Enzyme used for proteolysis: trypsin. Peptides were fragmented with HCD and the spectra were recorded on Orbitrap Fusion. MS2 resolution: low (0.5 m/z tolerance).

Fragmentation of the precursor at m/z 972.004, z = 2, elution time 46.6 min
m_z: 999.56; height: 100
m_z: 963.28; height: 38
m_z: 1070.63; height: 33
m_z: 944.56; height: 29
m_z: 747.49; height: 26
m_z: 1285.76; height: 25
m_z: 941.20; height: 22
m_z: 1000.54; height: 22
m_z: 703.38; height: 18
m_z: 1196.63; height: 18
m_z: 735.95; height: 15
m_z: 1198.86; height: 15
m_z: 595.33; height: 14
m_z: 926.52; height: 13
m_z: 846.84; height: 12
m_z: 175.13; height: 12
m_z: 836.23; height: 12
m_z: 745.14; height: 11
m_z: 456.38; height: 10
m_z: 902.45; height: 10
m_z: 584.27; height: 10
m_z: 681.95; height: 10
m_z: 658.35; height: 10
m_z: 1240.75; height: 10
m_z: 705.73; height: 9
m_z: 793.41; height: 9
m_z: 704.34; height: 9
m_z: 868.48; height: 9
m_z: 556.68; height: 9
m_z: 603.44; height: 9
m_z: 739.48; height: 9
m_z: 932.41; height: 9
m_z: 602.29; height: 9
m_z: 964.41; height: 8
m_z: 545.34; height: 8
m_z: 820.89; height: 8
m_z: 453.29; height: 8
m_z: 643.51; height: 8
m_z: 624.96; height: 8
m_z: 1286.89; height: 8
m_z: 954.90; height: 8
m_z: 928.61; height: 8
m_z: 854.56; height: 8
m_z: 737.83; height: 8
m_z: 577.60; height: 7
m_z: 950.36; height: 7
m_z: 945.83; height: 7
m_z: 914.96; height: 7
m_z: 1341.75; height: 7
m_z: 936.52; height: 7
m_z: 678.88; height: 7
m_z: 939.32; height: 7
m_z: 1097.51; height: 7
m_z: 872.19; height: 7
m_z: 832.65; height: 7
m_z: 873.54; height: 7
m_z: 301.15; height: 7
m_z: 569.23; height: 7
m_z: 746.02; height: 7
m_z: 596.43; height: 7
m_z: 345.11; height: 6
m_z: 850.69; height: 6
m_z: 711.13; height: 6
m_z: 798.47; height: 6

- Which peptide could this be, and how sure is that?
  ATGVRFDVPPATEGPTTAR, probability 98%

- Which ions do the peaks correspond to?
  963.28	prec-H2O++
747.49	b7
1000.54	y10
1196.63	y12
926.52	b9-NH3
175.13	y1
584.27	y6-H2O
602.29	y6
545.34	y5
1341.75	b13
936.52	y18++
1097.51	y11
301.15	a4